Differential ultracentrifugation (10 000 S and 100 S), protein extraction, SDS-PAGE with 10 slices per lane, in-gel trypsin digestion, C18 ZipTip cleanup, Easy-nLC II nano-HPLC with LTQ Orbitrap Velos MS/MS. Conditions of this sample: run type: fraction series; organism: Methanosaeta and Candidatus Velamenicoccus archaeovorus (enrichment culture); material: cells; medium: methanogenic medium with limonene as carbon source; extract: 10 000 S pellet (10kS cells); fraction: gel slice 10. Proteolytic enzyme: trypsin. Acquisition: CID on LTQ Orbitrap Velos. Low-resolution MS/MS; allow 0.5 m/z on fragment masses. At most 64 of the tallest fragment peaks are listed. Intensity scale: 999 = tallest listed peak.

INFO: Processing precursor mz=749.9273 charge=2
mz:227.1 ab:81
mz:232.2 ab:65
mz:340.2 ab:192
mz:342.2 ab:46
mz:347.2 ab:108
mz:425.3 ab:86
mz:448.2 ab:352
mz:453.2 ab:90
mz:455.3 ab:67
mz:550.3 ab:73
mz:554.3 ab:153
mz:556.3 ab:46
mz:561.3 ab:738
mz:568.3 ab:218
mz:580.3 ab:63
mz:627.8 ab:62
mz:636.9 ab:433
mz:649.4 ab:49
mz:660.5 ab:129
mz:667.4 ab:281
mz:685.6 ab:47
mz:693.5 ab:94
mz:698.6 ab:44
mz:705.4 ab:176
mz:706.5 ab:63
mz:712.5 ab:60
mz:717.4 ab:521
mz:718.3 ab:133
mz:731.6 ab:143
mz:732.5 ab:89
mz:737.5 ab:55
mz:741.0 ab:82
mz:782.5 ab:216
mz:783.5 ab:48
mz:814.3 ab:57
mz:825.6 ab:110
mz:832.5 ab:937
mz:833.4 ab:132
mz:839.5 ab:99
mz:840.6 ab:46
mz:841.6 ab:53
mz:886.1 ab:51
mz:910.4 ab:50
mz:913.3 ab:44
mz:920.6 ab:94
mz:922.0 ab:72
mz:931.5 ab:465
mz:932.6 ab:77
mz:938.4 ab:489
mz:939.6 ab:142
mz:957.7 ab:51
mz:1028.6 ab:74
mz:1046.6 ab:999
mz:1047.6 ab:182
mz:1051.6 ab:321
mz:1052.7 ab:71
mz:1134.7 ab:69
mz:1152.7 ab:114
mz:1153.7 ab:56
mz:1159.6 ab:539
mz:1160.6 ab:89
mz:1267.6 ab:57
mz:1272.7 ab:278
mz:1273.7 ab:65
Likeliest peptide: LLLLDVDGVLTDGR
Probability: 99%
Modified residues: none; Error: -0.1 ppm; Explained intensity: 87%; Bond coverage: 12 of 13; Precursor neutral mass: 1497.840 Da; Stretches of unproven order: G13-R14
Peak annotations:
227.1  b2
232.2  y2
340.2  b3
347.2  y3
425.3  a4
448.2  y4
453.2  b4
550.3  b5-H2O
561.3  y5
568.3  b5
580.3  y11 2+
627.8  y12-H2O 2+
636.9  y12 2+
649.4  b6-H2O
660.5  y6
667.4  b6
693.5  y13 2+
717.4  y7
718.3  y7 isotope
741.0  prec-H2O 2+
782.5  b7
783.5  b7 isotope
814.3  y8-H2O
832.5  y8
833.4  y8 isotope
839.5  b8
840.6  b8 isotope
920.6  b9-H2O
931.5  y9
932.6  y9 isotope
938.4  b9
939.6  b9 isotope
1028.6  y10-H2O
1046.6  y10
1047.6  y10 isotope
1051.6  b10
1052.7  b10 isotope
1134.7  b11-H2O
1152.7  b11
1153.7  b11 isotope
1159.6  y11
1160.6  y11 isotope
1267.6  b12
1272.7  y12
1273.7  y12 isotope